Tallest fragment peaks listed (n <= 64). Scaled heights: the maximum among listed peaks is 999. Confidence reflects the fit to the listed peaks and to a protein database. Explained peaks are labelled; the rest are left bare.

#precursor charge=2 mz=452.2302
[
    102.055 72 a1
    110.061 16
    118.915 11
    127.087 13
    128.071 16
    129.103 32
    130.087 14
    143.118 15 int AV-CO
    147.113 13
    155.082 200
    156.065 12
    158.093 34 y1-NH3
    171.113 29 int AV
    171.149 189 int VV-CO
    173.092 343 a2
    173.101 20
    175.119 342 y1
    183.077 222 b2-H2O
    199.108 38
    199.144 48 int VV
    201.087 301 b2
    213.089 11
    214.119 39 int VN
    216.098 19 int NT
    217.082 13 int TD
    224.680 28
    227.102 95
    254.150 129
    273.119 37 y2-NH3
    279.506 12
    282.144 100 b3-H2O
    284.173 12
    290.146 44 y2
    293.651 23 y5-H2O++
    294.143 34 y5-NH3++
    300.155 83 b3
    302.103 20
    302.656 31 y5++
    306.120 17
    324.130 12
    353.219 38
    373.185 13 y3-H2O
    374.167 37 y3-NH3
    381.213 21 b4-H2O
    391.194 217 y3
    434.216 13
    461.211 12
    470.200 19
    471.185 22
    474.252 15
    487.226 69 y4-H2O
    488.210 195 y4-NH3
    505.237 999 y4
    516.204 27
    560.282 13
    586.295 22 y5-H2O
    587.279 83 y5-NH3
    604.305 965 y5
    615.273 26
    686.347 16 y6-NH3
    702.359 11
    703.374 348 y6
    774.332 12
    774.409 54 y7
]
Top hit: EAVVNTDR (confidence 99%)
PTMs: none | Elemental formula: C36H62N12O15 | Theoretical neutral mass: 902.4458 Da | Matched intensity: 85% | Backbone bonds with an ion: 7 of 7 | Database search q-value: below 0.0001 | Precursor neutral mass: 902.446 Da | Order not shown by the fragments: none

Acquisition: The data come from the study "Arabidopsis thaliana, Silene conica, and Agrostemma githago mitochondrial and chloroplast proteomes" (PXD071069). Sample conditions: organism: Arabidopsis thaliana; strain: Col-0; material: purified chloroplasts from rosette leaves; time: about 9 weeks after sowing; medium: potting mix, short day (10 h light); extract: PreOmics iST lysis, S-trap tryptic digest. Peptides were produced with trypsin as the protease. The peptide ions were fragmented by HCD; the mass spectrometer was Q Exactive HF.